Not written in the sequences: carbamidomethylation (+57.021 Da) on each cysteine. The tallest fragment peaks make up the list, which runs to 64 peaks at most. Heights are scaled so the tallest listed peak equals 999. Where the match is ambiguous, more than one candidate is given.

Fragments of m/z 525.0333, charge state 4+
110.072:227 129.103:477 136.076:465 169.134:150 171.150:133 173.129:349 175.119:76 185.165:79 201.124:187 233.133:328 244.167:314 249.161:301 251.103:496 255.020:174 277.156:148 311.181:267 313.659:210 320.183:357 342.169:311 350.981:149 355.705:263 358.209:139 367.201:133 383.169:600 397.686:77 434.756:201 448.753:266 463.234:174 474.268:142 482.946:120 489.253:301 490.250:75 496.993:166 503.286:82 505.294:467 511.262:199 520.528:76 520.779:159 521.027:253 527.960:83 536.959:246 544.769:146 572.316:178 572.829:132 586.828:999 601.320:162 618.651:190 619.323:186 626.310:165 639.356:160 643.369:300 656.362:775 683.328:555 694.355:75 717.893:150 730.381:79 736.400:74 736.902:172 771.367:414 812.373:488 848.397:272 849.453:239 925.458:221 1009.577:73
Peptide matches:
1. (pyro)-QRDKKASVLYIEGHMNPK [secure]
PTMs: cyclisation to pyroglutamate on the N-terminus | Calculated mass: 2096.0837 Da | Precursor mass error: +9.7 ppm | Matched intensity: 65% | Cleavages seen: 13 of 17 | Taxon: Homo sapiens | Precursor neutral mass: 2096.104 Da | Stretches of unproven order: Q1-D3, S7-V8, P17-K18
Ion assignments: Imm-H 110.072, y1-18 129.103, Imm-Y 136.076, y2 244.167, int(LY-28) 249.161, int(LY) 277.156, b5-18^2 311.181, y5^2 313.659, b5^2 320.183, y6^2 342.169, b6^2 355.705, y3 358.209, b3 383.169, y7-18^2 397.686, b8^2 448.753, y8^2 463.234, y4 489.253, b9^2 505.294, b4 511.262, precursor-18^4 520.528, precursor-17^4 520.779, precursor-17^4 M+1 521.027, b14^3 536.959, y9^2 544.769, y15^3 572.316, b10^2 586.828, b16^3 618.651, y5 626.310, b5 639.356, b11^2 643.369, y6 683.328, y12^2 694.355, b13^2 736.400, y7 812.373, y15-17^2 849.453, y8 925.458, b9 1009.577

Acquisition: The sample was obtained from Homo sapiens. Proteins were digested with trypsin. Fragmentation was carried out by HCD.